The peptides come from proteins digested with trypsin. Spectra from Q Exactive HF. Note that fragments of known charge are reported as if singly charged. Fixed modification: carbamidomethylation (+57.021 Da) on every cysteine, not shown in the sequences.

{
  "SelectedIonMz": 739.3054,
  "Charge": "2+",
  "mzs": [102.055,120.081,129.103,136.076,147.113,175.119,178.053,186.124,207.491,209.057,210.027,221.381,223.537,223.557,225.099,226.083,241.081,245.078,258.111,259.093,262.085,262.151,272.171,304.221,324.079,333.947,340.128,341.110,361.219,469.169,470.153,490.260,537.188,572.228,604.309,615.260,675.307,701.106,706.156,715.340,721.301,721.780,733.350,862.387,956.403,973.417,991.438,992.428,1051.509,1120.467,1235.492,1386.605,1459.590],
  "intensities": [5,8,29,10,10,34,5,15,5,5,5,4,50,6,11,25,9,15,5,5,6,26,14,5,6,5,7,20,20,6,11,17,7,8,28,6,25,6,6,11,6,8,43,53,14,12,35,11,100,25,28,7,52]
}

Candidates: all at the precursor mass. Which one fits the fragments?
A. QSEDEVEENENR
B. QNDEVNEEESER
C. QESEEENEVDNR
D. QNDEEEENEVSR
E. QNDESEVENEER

Option D, QNDEEEENEVSR.

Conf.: 0.99
Annotated peaks: 175.119 -> y1 | 262.151 -> y2 | 361.219 -> y3 | 490.260 -> y4 | 604.309 -> y5 | 733.350 -> y6 | 862.387 -> y7 | 991.438 -> y8 | 1120.467 -> y9 | 1235.492 -> y10 | 715.340 -> y6-18 | 973.417 -> y8-18 | 225.099 -> b2-18 | 226.083 -> b2-17 | 340.128 -> b3-18 | 341.110 -> b3-17 | 469.169 -> b4-18 | 470.153 -> b4-17 | 241.081 -> int EE-18 | 245.078 -> int DE | 259.093 -> int EE | 102.055 -> immonium E